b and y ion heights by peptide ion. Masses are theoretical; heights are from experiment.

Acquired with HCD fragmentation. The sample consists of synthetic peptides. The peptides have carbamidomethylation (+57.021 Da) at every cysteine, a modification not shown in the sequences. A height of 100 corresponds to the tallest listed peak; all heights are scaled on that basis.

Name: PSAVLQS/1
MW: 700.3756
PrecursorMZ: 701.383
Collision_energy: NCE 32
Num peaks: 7
185.092 16 b2
234.108 11 y2
256.129 94 b3
347.193 4 y3
355.198 100 b4
468.282 31 b5
596.340 12 b6

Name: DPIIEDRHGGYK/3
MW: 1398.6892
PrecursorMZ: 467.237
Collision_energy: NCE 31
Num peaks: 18
147.113 10 y1
213.087 20 b2
310.176 4 y2
326.171 9 b3
359.193 8 y6^2+
367.198 2 y3
416.707 15 y7^2+
424.219 5 y4
481.228 32 y8^2+
537.770 100 y9^2+
545.767 1 b10^2+
561.278 4 y5
594.312 53 y10^2+
642.838 5 y11^2+
717.379 3 y6
832.406 4 y7
961.449 10 y8
1074.533 3 y9

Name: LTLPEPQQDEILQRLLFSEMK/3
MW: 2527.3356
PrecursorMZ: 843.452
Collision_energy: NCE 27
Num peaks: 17
147.113 2 y1
215.139 14 b2
278.153 5 y2
494.228 2 y4
632.858 1 y10^2+
641.296 3 y5
689.400 1 y11^2+
753.921 2 y12^2+
811.435 2 y13^2+
875.464 3 y14^2+
939.493 2 y15^2+
988.019 78 y16^2+
1052.541 6 y17^2+
1101.067 100 y18^2+
1157.609 9 y19^2+
1208.133 2 y20^2+
1264.708 1 y10

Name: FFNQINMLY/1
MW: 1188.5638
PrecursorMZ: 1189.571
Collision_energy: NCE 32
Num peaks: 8
295.144 88 b2
409.187 75 b3
426.206 100 y3
537.246 97 b4
650.330 37 b5
764.373 13 b6
895.413 21 b7
1008.497 3 b8

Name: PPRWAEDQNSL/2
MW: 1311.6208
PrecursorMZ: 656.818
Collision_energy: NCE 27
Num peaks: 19
132.102 7 y1
219.134 32 y2
333.177 11 y3
351.214 11 b3
426.704 38 b7^2+
461.235 14 y4
490.733 24 b8^2+
537.293 5 b4
547.754 86 b9^2+
576.262 5 y5
591.270 100 b10^2+
737.373 27 b6
852.400 75 b7
962.421 6 y8
980.458 43 b8
1094.501 35 b9
1118.522 4 y9
1181.533 6 b10
1215.575 24 y10

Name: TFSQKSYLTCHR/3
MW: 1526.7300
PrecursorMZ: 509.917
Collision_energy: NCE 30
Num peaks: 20
175.119 11 y1
236.608 2 y3^2+
249.123 18 b2
287.132 7 y4^2+
312.178 8 y2
343.674 5 y5^2+
468.721 2 y7^2+
472.209 23 y3
532.769 24 y8^2+
573.256 51 y4
596.798 6 y9^2+
640.314 100 y10^2+
679.341 3 b6
686.340 21 y5
713.848 17 y11^2+
842.404 5 b7
849.404 15 y6
936.436 34 y7
955.488 2 b8
1064.531 11 y8

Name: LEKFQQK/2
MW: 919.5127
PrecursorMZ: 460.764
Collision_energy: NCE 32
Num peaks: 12
147.113 23 y1
243.134 26 b2
275.171 17 y2
339.700 25 y5^2+
371.229 5 b3
403.230 14 y3
518.297 7 b4
550.298 76 y4
646.356 5 b5
678.393 100 y5
774.414 4 b6
807.436 46 y6

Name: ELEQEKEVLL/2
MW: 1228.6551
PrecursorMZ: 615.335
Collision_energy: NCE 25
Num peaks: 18
132.102 41 y1
243.134 17 b2
245.186 87 y2
372.177 6 b3
443.711 7 b7^2+
493.245 14 b8^2+
494.271 4 y8^2+
500.235 6 b4
601.392 8 y5
629.278 7 b5
730.435 12 y6
757.373 2 b6
858.493 18 y7
886.415 30 b7
985.484 100 b8
987.536 24 y8
1098.568 32 b9
1100.620 8 y9

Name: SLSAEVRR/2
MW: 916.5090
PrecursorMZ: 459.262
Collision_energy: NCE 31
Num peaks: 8
175.119 88 y1
201.123 75 b2
288.155 41 b3
359.204 80 y6^2+
415.746 42 y7^2+
430.288 32 y3
717.400 100 y6
743.405 44 b7